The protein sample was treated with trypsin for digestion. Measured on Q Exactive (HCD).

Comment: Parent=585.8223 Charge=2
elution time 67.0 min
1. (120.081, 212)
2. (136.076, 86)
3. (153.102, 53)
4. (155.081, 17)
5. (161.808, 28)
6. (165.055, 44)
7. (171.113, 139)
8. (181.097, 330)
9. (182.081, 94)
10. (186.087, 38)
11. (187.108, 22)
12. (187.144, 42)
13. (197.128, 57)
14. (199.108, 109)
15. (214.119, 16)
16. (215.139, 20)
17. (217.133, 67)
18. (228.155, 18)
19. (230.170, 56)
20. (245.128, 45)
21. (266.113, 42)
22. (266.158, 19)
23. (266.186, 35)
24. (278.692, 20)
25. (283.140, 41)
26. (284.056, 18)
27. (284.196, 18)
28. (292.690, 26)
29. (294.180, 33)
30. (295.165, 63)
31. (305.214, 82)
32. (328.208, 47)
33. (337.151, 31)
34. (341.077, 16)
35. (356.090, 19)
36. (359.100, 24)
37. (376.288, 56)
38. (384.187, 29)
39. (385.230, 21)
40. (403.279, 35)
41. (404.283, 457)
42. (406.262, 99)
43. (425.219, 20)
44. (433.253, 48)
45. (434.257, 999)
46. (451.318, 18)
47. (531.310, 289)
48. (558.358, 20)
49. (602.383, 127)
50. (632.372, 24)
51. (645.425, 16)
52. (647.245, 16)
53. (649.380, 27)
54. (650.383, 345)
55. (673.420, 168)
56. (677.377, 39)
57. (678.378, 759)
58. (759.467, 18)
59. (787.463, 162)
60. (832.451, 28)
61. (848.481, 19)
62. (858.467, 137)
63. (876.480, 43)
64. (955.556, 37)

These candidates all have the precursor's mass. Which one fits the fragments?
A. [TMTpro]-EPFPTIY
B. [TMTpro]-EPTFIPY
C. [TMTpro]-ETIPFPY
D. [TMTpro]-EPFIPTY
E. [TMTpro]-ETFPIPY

Answer: A

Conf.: fairly high
Matched peaks: 182.08 = y1 +Y, 295.17 = y2 +I, 434.26 = b1 +[TMTpro]-E, 531.31 = b2 +P, 678.38 = b3 +F, 876.48 = b5 +PT, 858.47 = b5-H2O, 406.26 = a1, 650.38 = a3, 848.48 = a5, 171.11 = int PT-CO, 181.10 = int PT-H2O, 187.14 = int TI-CO, 197.13 = int TI-H2O, 199.11 = int PT, 215.14 = int TI, 217.13 = int PF-CO, 245.13 = int PF, 120.08 = imm(F), 136.08 = imm(Y), 305.21 = cleaved tag